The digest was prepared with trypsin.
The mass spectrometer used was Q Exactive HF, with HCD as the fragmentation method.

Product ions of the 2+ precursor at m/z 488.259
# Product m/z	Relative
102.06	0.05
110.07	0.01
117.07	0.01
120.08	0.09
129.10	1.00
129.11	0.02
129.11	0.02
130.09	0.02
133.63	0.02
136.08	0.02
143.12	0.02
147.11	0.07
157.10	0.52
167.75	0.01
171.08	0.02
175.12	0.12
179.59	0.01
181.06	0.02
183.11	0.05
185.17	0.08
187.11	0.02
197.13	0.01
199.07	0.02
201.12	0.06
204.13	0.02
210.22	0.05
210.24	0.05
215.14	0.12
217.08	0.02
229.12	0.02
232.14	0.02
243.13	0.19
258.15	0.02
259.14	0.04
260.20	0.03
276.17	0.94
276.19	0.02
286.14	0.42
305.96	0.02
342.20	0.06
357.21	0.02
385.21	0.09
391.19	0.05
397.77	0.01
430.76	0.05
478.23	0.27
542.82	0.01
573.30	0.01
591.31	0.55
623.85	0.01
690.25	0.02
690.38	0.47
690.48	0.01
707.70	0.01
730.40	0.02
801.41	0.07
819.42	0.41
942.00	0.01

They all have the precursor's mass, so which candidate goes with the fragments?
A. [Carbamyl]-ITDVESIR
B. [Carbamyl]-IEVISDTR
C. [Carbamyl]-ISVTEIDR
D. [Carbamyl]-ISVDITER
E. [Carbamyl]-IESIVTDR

Option B: [Carbamyl]-IEVISDTR.

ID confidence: 90%
Peak labels: immonium E = 102.06, a1+ = 129.10, immonium R = 129.11, b1+ = 157.10, y1+ = 175.12, internal IS-H2O = 183.11, internal DT-H2O = 199.07, internal IS = 201.12, internal DT = 217.08, internal EV = 229.12, y2-NH3+ = 259.14, y2+ = 276.17, b2+ = 286.14, internal EVI = 342.20, a3+ = 357.21, b3+ = 385.21, y3+ = 391.19, y4+ = 478.23, y5-H2O+ = 573.30, y5+ = 591.31, y6+ = 690.38, y7+ = 819.42